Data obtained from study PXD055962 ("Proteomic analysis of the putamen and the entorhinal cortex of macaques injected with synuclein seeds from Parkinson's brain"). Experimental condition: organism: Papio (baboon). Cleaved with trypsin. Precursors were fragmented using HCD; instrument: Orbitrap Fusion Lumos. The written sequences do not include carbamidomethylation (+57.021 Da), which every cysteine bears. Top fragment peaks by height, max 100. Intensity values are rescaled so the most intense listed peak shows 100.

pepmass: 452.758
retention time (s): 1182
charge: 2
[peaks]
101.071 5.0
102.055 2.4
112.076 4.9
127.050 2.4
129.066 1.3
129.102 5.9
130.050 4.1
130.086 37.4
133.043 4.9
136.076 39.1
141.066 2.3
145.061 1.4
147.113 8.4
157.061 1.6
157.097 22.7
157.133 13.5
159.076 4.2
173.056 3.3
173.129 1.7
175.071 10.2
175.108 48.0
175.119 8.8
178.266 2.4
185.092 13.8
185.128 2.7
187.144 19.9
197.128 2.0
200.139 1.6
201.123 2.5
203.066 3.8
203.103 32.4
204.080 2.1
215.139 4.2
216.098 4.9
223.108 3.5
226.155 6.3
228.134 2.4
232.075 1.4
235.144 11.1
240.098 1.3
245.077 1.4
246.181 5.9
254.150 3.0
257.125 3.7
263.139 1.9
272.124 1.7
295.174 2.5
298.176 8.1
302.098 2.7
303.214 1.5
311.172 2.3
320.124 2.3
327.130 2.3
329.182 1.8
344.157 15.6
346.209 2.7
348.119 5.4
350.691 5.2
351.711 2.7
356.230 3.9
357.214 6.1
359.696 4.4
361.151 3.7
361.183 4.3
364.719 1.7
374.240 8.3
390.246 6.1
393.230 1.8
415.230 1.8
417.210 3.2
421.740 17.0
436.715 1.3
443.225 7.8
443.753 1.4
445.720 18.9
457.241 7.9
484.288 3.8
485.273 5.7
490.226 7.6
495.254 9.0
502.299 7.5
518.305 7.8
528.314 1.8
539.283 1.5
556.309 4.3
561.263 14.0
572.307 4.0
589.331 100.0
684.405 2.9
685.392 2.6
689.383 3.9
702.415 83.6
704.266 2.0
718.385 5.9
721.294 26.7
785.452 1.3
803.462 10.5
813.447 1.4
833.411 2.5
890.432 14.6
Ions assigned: 147.11 [y1]; 246.18 [y2]; 374.24 [y3]; 502.30 [y4]; 589.33 [y5]; 702.42 [y6]; 351.71 [y6 2+]; 803.46 [y7]; 203.10 [b2]; 129.10 [y1-H2O]; 130.09 [y1-NH3]; 356.23 [y3-H2O]; 357.21 [y3-NH3]; 484.29 [y4-H2O]; 485.27 [y4-NH3]; 572.31 [y5-NH3]; 684.41 [y6-H2O]; 685.39 [y6-NH3]; 785.45 [y7-H2O]; 393.23 [y7-H2O 2+]; 185.09 [b2-H2O]; 298.18 [b3-H2O]; 175.11 [a2]; 443.75 [parent-H2O 2+]; 173.13 [IS-CO internal]; 187.14 [TI-CO internal]; 197.13 [TI-H2O internal]; 200.14 [QV-CO internal]; 201.12 [IS internal]; 215.14 [TI internal]; 216.10 [SQ internal]; 228.13 [QV internal]; 257.13 [QQ internal]; 311.17 [ISQ-H2O internal]; 329.18 [ISQ internal]; 344.16 [SQQ internal]; 443.23 [SQQV internal]; 457.24 [ISQQ internal]; 101.07 [imm Q]
Possible peptides:
  TTISQQVK: 99%
Modifications: none
Theoretical neutral mass: 903.5025 Da
Matched intensity: 58%
Backbone bonds with an ion: 7 of 7
Apparently also in the isolation window: ALCAEADR/2 at m/z 453.21, with 175.12 [y1]; 185.13 [b2]; 361.18 [y3]; 490.23 [y4]; 561.26 [y5]; 721.29 [y6]